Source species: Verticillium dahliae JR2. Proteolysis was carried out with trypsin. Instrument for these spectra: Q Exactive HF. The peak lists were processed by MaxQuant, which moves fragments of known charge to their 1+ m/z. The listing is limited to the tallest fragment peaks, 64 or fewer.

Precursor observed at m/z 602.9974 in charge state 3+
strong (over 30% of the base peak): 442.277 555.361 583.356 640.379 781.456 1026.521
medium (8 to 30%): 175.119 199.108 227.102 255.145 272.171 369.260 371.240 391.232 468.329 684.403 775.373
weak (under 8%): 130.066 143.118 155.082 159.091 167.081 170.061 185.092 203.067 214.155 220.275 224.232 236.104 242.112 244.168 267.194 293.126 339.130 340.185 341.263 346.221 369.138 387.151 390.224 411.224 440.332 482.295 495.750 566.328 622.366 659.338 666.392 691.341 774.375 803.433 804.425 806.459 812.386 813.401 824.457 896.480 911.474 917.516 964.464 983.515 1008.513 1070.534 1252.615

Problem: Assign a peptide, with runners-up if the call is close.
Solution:
- RVLVDGPSSDPELAVPR - 0.99

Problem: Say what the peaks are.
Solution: 175.119 y1, 272.171 y2, 371.240 y3, 442.277 y4, 555.361 y5, 684.403 y6, 781.456 y7, 391.232 y7^2, 896.480 y8, 983.515 y9, 369.260 b3, 468.329 b4, 583.356 b5, 640.379 b6, 824.457 b8, 1026.521 b10, 1252.615 b12, 255.145 y2-NH3, 666.392 y6-H2O, 566.328 b5-NH3, 622.366 b6-H2O, 806.459 b8-H2O, 1008.513 b10-H2O, 341.263 a3, 440.332 a4, 155.082 GP internal, 167.081 PS-H2O internal, 185.092 PS internal, 199.108 PE-CO internal, 203.067 SD internal, 227.102 PE internal, 242.112 GPS internal, 340.185 PEL internal, 387.151 PSSD internal, 411.224 PELA internal

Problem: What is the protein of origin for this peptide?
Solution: Large ribosomal subunit protein eL14 domain-containing protein (BJF96_g8771, A0A2J8E1S0), residues 43 to 59.

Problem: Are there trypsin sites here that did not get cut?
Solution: The count is 1, after R1.

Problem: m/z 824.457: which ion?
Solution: The m/z 824.457 peak is b8, meaning the first 8 residues (RVLVDGPS), charge 1+.